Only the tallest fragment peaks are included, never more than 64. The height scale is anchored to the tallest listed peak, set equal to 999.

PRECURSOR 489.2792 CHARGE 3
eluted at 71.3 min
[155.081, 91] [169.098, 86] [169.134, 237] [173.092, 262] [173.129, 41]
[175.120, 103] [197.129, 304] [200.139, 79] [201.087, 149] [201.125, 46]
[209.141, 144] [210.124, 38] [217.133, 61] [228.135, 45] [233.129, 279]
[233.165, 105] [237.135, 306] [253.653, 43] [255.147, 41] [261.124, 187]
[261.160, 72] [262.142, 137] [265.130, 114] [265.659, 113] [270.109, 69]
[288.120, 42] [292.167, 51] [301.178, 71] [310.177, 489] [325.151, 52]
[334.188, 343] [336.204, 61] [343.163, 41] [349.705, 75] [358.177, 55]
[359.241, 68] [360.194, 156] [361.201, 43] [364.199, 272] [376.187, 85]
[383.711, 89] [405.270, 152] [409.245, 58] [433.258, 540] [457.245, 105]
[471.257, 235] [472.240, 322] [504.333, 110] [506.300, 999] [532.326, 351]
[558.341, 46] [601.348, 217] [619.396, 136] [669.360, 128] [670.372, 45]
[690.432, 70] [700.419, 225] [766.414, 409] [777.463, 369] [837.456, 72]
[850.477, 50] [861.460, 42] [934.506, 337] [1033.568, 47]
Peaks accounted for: y2 310.177, y3 409.245, y4 506.300, y4 2+ 253.653, y5 669.360, y6 766.414, y6 2+ 383.711, y7 837.456, y8 934.506, y9 1033.568, b2 197.129, b4 433.258, b4 2+ 217.133, b5 532.326, b7 700.419, y2-H2O 292.167, a2 169.134, a5 504.333, internal PA 169.098, internal VH-CO 209.141, internal PY-CO 233.129, internal VH 237.135, internal PY 261.124, internal PVH 334.188, internal VHV 336.204, internal PYP 358.177, internal YPV 360.194, internal PYPV 457.245, internal PVHVPA 601.348
First choice: VPVHVPAPYPVYK, 0.99
Chemical formula: C73H108N16O16; Matched intensity: 64%; Backbone bonds with an ion: 9 of 12; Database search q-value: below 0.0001; Observed mass: 1464.816 Da; Order not fixed by the main ion series: V1-P2, V3-H4, Y12-K13

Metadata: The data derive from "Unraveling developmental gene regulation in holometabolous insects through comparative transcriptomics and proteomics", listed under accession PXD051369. The sample under study is from Bombyx mori. Sample details: material: whole animal; time: pupa, day 3 post-pupation; stage: pupa. Proteins were cut into peptides with trypsin. MS/MS on Orbitrap Exploris 480, fragmentation by HCD.